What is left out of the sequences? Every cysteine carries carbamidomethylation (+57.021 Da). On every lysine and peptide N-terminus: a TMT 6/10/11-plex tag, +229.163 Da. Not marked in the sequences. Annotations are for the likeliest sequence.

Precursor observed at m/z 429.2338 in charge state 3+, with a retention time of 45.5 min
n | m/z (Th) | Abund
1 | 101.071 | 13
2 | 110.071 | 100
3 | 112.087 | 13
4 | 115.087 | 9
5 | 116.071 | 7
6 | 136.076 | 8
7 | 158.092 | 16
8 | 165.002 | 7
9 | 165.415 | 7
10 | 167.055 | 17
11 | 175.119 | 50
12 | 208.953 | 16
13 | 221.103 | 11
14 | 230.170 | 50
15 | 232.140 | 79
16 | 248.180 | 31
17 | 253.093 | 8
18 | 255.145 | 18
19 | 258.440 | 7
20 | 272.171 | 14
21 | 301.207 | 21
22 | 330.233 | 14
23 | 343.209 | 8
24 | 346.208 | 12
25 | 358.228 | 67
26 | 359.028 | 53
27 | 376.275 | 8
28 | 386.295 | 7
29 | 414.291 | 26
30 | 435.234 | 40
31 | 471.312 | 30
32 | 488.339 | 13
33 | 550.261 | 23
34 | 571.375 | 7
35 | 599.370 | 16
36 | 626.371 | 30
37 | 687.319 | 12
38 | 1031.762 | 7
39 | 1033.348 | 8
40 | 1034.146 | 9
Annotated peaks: y1 +R (175.119), y2 +P (272.171), y3 +Y (435.234), y4 +D (550.261), y5 +H (687.319), b1 +Q (358.228), b2 +L (471.312), b3 +Q (599.370), y1-NH3 (158.092), y2-NH3 (255.145), a1 (330.233), a3 (571.375), int. HD (253.093), immonium Q (101.071), immonium H (110.071), immonium R-NH3 (112.087), immonium Y (136.076), whole tag (230.170)
Top hit: QLQHDYPR
How sure: almost certain
Other candidates: -
PTMs: only the fixed ones | Elemental formula: C54[13C]4H89N16[15N]O16 | Precursor mass error: +1.4 ppm | Intensity explained: 56% | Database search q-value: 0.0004 | Precursor neutral mass: 1284.680 Da | Residues the ladder does not order: none

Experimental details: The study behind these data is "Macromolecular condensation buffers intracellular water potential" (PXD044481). The sample derives from Mus musculus. Experimental condition: material: primary lung fibroblasts; tmt channels: control, hypoosmotic, hyperosmotic, low temperature, high temperature (duplicates) mixed in one run. Digest: trypsin. The peptide ions were fragmented by HCD; the mass spectrometer was Q Exactive.